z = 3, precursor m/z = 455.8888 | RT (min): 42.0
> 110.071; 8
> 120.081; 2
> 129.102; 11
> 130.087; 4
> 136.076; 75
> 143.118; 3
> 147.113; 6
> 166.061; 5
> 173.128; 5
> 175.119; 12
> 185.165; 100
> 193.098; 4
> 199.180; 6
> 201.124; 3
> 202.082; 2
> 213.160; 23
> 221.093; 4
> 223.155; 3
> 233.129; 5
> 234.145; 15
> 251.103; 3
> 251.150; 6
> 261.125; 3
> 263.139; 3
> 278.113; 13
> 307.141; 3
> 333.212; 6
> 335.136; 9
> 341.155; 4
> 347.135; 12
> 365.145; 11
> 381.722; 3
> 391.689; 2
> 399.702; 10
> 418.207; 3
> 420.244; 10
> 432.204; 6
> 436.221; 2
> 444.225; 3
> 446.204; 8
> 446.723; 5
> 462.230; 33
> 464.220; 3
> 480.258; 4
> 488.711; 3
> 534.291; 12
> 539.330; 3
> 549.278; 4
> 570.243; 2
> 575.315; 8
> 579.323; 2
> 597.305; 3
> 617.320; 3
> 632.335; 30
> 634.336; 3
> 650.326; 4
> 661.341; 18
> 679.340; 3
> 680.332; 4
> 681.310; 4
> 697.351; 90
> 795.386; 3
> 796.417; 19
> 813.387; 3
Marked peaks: imm(Y) (136.076), y1 (175.119), y3 (432.204), a2 (199.180), y5 (617.320), y8++ (488.711), y9++ (570.243)
Assignment: IIYDEDGKPC(cam)R
P(correct): 95%
Chemical formula: C58H92N16O20S | Calculated mass: 1364.6395 Da | Precursor mass error: +3.7 ppm | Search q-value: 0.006 | Measured neutral mass: 1364.645 Da | Residues whose order the peaks leave open: D4-D6, G7-K8, P9-C10
Apparently also in the isolation window: LVYNSVSK (2+, m/z 455.26): y1 (147.113), b2 (213.160), y2 (234.145), y3 (333.212), y4 (420.244), y5 (534.291), y6 (697.351), y7 (796.417)

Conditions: Protease: trypsin. How were the ions fragmented? By HCD.